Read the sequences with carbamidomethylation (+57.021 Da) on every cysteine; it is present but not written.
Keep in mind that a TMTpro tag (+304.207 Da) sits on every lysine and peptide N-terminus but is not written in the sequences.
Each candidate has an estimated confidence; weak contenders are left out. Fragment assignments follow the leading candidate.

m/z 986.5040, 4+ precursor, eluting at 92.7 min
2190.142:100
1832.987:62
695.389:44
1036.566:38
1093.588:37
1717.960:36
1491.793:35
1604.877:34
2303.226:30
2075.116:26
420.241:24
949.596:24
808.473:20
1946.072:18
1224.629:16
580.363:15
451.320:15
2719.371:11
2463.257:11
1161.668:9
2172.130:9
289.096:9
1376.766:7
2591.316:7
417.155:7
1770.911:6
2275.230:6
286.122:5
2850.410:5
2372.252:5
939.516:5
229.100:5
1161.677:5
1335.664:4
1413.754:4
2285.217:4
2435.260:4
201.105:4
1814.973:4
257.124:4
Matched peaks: {"y1 +K": 451.320, "y2 +E": 580.363, "y3 +D": 695.389, "y4 +I": 808.473, "y5 +M": 939.516, "y6 +P": 1036.566, "y7 +G": 1093.588, "y8 +M": 1224.629, "b1 +D": 420.241, "b3 +PK": 949.596, "b5 +PD": 1161.677, "b7 +SQ": 1376.766, "b8 +D": 1491.793, "b9 +L": 1604.877, "b10 +L": 1717.960, "b11 +D": 1832.987, "b12 +L": 1946.072, "b13 +E": 2075.116, "b14 +D": 2190.142, "b15 +I": 2303.226, "b16 +C": 2463.257, "b17 +Q": 2591.316, "b18 +Q": 2719.371, "b19 +M": 2850.410, "y9-NH3": 1335.664, "b11-H2O": 1814.973, "b14-H2O": 2172.130, "b15-H2O": 2285.217, "a15": 2275.230, "a16": 2435.260, "internal-PM-CO": 201.105, "internal-PM": 229.100, "internal-QQ": 257.124, "internal-MGP": 286.122, "internal-CQ": 289.096, "internal-CQQ": 417.155}
Top hit: DPKPDSQDLLDLEDICQQMGPMIDEK (0.99)
Formula: C150[13C]21H279N35[15N]6O57S3; Error: -0.3 ppm; Protein: Signal transducing adapter molecule 2 (Stam2, Q5XHY7); Position in protein: 311-336; Species: Rattus norvegicus; Measured neutral mass: 3941.987 Da; Residues the ladder does not order: P2-K3, P4-D5, S6-Q7

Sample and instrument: This sample is of Rattus norvegicus origin. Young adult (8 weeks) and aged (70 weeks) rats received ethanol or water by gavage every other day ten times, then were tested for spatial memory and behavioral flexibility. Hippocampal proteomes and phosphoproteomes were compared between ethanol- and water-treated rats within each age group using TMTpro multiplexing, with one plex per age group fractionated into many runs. Sample conditions: material: hippocampus; time: young adult (8 weeks old at start); tmt mix: ethanol gavage and water gavage rats; fraction: 18. The protease here was trypsin. The experiment used Q Exactive HF as its mass spectrometer.